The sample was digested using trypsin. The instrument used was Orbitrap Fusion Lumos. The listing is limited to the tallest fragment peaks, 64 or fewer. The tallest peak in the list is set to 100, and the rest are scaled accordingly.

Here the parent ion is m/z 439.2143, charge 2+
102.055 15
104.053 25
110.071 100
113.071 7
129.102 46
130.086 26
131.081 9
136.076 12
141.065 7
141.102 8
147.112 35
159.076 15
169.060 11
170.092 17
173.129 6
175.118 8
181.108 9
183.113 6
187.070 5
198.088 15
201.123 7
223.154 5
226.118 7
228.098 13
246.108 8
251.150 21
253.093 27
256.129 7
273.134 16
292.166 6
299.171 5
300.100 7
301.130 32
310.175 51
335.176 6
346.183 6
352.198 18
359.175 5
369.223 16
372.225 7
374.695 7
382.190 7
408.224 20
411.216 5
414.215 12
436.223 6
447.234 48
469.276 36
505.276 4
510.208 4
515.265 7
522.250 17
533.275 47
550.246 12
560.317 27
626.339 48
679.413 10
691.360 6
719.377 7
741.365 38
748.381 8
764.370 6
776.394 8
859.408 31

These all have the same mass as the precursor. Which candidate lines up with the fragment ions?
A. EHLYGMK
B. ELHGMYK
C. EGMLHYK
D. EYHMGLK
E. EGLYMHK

Option C.

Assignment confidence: 99%
Matched peaks: 147.112 (y1+), 310.175 (y2+), 447.234 (y3+), 560.317 (y4+), 691.360 (y5+), 346.183 (y5++), 748.381 (y6+), 374.695 (y6++), 187.070 (b2+), 129.102 (y1-H2O+), 130.086 (y1-NH3+), 292.166 (y2-H2O+), 169.060 (b2-H2O+), 300.100 (b3-H2O+), 550.246 (b5-H2O+), 102.055 (a1+), 159.076 (a2+), 382.190 (internal MLH), 414.215 (internal LHY), 104.053 (immonium M), 110.071 (immonium H), 136.076 (immonium Y)